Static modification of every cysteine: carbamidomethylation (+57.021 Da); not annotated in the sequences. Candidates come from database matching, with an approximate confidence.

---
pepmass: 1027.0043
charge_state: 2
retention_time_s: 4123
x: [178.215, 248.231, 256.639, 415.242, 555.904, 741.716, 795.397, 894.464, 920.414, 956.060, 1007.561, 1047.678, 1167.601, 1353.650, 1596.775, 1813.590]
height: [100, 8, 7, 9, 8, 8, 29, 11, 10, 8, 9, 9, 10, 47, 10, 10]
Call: ITNEK(gg)GECIVSDFTIGR
ID confidence: 0.90
Runners-up: -
Mods: a diglycine remnant of ubiquitin on K5
Monoisotopic mass: 2051.9946 Da
Bond coverage: 5 of 16
From protein: Nuclear pore complex protein Nup98-Nup96 (NUP98, P52948)
Position in protein: 753-769
Protein's organism: Homo sapiens
Residues whose order the peaks leave open: I1-K5, G6-E7, S11-R17
Labelled peaks: {"795.397": "y7", "894.464": "y8", "1007.561": "y9", "1167.601": "y10", "1353.650": "y12"}

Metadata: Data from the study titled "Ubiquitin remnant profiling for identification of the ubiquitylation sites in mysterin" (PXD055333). Taxon: Homo sapiens. Conditions of this sample: strain: HEK293T; material: cells; extract: K-ε-GG ubiquitin remnant peptide enrichment. Protease: trypsin. Data were collected with HCD fragmentation on Orbitrap Fusion Lumos.